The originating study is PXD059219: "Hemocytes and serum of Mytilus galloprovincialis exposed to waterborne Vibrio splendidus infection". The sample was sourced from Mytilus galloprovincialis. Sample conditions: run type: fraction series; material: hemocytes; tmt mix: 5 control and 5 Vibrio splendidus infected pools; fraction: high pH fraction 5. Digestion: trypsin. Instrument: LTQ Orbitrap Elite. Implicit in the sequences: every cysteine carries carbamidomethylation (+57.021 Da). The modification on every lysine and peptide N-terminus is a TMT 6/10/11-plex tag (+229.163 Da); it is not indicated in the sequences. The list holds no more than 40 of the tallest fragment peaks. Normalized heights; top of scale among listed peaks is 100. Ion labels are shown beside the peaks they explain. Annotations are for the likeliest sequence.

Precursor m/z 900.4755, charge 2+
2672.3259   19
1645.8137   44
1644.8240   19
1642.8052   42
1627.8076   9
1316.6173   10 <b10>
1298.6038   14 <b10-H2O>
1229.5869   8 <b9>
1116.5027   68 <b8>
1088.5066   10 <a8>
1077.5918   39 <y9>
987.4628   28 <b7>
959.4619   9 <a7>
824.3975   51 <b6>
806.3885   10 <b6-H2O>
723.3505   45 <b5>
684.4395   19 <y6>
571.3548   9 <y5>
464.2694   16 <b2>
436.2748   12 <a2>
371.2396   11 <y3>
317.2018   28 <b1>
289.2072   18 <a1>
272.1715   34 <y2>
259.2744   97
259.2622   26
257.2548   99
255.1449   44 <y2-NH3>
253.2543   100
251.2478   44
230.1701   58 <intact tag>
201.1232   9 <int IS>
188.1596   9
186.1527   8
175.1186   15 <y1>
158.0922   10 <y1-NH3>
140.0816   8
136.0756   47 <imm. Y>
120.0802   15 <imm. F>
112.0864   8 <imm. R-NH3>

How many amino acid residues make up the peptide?
14 residues long.

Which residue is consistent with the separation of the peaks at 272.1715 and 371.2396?
That is a gap of 99.0681, so it matches valine (V) (residue mass 99.0684).

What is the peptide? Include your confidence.
SFSGDTYEISIVPR (prob. 0.99)

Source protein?
Uncharacterized protein (MGAL_10B028961, A0A8B6BNF5), residues 161 to 174.

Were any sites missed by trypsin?
There are none.

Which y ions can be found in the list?
y1, y2, y3, y5, y6 and y9.

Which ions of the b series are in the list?
b1, b2, b5, b6, b7, b8, b9 and b10.